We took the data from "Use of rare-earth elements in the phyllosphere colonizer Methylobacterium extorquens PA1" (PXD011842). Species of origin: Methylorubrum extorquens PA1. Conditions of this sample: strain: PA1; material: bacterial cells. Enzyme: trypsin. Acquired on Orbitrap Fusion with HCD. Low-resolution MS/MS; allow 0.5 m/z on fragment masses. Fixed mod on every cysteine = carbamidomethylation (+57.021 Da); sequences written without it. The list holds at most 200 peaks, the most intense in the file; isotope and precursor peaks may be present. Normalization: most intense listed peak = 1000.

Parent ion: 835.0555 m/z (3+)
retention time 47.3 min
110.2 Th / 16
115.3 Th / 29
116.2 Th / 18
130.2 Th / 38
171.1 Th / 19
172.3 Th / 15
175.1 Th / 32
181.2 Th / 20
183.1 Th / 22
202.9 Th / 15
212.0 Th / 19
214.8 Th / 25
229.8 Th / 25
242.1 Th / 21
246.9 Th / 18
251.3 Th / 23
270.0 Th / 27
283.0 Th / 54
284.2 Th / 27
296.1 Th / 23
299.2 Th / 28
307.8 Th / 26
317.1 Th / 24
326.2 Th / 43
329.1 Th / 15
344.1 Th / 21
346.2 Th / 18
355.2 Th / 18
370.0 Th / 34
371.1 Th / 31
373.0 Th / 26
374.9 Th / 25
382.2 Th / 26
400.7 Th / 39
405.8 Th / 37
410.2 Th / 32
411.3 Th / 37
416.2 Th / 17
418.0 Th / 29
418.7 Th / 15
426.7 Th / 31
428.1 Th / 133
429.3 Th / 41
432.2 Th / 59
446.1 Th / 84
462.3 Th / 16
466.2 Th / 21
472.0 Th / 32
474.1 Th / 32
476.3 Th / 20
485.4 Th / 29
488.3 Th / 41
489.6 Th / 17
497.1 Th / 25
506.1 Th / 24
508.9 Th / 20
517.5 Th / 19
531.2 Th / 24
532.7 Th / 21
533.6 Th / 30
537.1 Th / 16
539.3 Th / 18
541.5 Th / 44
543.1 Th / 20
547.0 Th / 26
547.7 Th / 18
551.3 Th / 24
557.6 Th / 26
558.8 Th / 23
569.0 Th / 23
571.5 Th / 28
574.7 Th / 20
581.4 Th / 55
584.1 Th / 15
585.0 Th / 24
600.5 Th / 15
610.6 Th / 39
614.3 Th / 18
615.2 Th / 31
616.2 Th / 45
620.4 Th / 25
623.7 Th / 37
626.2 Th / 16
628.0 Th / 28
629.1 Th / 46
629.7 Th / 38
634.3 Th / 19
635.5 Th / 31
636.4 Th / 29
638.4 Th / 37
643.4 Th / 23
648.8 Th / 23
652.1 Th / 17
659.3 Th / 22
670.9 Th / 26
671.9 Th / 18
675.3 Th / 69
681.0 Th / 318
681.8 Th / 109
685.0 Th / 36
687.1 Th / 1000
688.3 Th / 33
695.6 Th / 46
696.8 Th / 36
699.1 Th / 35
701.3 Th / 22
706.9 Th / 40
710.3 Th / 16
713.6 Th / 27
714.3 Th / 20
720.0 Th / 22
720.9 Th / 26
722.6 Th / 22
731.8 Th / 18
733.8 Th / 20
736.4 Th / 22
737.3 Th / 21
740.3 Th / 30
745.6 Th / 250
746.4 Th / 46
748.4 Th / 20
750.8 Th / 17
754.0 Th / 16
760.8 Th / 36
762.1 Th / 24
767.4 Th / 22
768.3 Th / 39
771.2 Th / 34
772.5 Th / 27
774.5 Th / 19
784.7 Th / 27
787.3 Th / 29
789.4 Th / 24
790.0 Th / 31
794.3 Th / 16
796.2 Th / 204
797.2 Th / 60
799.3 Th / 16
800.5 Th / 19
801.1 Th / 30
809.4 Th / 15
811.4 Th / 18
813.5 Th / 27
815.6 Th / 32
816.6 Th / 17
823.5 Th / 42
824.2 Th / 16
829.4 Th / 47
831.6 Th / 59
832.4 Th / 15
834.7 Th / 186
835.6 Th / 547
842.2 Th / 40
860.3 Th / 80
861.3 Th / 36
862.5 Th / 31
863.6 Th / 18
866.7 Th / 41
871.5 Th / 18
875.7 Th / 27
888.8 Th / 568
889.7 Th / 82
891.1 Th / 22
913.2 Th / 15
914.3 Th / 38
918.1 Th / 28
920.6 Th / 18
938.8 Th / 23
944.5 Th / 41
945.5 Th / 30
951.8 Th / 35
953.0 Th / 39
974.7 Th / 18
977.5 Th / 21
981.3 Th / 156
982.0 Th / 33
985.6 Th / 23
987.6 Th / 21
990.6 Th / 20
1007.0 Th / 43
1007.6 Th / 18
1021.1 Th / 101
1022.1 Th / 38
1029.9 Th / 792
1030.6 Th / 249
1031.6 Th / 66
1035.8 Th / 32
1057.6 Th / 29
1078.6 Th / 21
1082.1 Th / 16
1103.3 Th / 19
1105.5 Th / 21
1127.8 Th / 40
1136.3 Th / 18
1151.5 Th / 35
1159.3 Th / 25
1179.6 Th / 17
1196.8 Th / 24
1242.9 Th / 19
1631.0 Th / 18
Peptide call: SDGGEPGQGGATPGGTLSDTFGEPRR (very strong)
Elemental formula: C102H159N33O41 | Bonds covered: 9 of 25 | Neutral mass: 2502.145 Da
Annotated peaks: b4 = 317.1, y3 or b5-18 = 428.1, b5 = 446.1, y21-18^3+ = 681.0, y21^3+ = 687.1, y14^2+ = 745.6, y15^2+ = 796.2, y17^2+ = 860.3, y7 = 862.5, y7 iso1 = 863.6, y18^2+ = 888.8, y8 = 977.5, y20^2+ = 981.3, y21^2+ = 1029.9